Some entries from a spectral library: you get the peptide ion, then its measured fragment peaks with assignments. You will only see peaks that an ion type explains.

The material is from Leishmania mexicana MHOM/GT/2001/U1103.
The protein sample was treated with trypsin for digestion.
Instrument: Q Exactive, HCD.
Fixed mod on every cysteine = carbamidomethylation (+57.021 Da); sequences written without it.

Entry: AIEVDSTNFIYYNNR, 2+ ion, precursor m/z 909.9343
185.129/80.6% (b2)
201.124/25.5% (EV-CO internal)
203.066/3.2% (DS internal)
211.107/15.7% (EV-H2O internal)
215.103/3.2% (VD internal)
215.139/3.4% (IE-CO internal)
229.118/8.9% (EV internal)
243.134/13.8% (IE internal)
272.135/14.6% (y2-NH3)
289.161/11.0% (y2)
299.138/4.5% (YY-CO internal)
314.171/54.1% (b3)
327.131/4.2% (YY internal)
363.166/4.6% (TNF internal)
375.203/9.9% (NFI internal)
386.178/14.5% (y3-NH3)
403.204/24.9% (y3)
450.198/8.4% (STNF internal)
549.238/11.1% (y4-NH3)
566.269/44.9% (y4)
712.299/16.6% (y5-NH3)
729.331/100.0% (y5)
842.415/63.4% (y6)
989.484/45.5% (y7)
1103.528/50.4% (y8)
1204.575/27.5% (y9)
1274.583/7.9% (y10-NH3)
1291.606/66.8% (y10)
1388.624/8.1% (y11-H2O)
1389.608/12.4% (y11-NH3)
1406.633/75.1% (y11)
1505.704/24.6% (y12)
1617.713/9.2% (y13-NH3)
Reliability: firm, 99%

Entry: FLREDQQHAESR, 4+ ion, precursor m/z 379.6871
233.165/9.6% (a2)
245.125/13.5% (y2-NH3)
262.151/65.8% (y2)
300.147/11.2% (y5^2)
373.182/4.7% (y3-H2O)
391.194/39.5% (y3)
401.180/17.3% (RED internal)
444.227/5.4% (y4-H2O)
456.891/5.3% (y11^3)
462.230/100.0% (y4)
514.262/61.5% (LRED internal)
529.236/9.6% (REDQ internal)
599.288/31.8% (y5)
661.332/3.7% (b5)
710.324/4.0% (y6-NH3)
Reliability: firm, 99%

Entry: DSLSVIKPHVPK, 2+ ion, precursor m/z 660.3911
187.108/2.8% (SV internal)
201.123/4.7% (SL internal)
203.067/17.7% (b2)
209.140/1.7% (HV-CO internal)
226.155/26.1% (y2-H2O)
227.140/2.6% (y2-NH3)
235.119/77.1% (PH internal)
237.134/9.6% (HV internal)
242.186/4.2% (IK internal)
244.165/100.0% (y2)
298.139/24.6% (b3-H2O)
316.150/11.4% (b3)
334.187/34.9% (PHV internal)
343.233/9.8% (y3)
363.213/4.6% (b7-H2O^2)
385.172/40.4% (b4-H2O)
403.183/11.8% (b4)
462.282/37.7% (y4-H2O)
480.291/3.5% (y4)
484.240/20.5% (b5-H2O)
502.251/4.9% (b5)
577.347/22.4% (y5)
705.438/11.8% (y6)
818.522/14.0% (y7)
917.592/5.0% (y8)
977.540/8.6% (b9)
1004.628/16.2% (y9)
1048.621/7.8% (a10)
1076.608/10.7% (b10)
Reliability: firm, 99%

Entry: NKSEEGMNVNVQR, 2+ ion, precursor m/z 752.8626
186.123/1.7% (NV-CO internal)
214.118/2.2% (NV internal)
217.083/1.4% (SE internal)
225.134/3.0% (b2-H2O)
226.118/30.2% (b2-NH3)
243.145/16.0% (b2)
286.150/7.0% (y2-NH3)
303.179/6.5% (y2)
312.166/2.3% (b3-H2O)
313.152/2.4% (b3-NH3)
328.161/1.6% (NVN internal)
330.176/8.2% (b3)
385.219/1.8% (y3-NH3)
402.245/2.6% (y3)
441.207/1.7% (b4-H2O)
459.221/1.6% (b4)
499.262/3.2% (y4-NH3)
516.288/15.2% (y4)
588.270/1.7% (b5)
615.359/7.7% (y5)
695.841/1.7% (y12^2)
729.401/15.9% (y6)
860.444/9.7% (y7)
900.439/2.0% (y8-NH3)
917.462/51.4% (y8)
1028.490/3.2% (y9-H2O)
1046.502/33.3% (y9)
1157.534/5.7% (y10-H2O)
1175.545/40.0% (y10)
1244.566/10.2% (y11-H2O)
1245.555/6.8% (y11-NH3)
1262.577/100.0% (y11)
Reliability: firm, 99%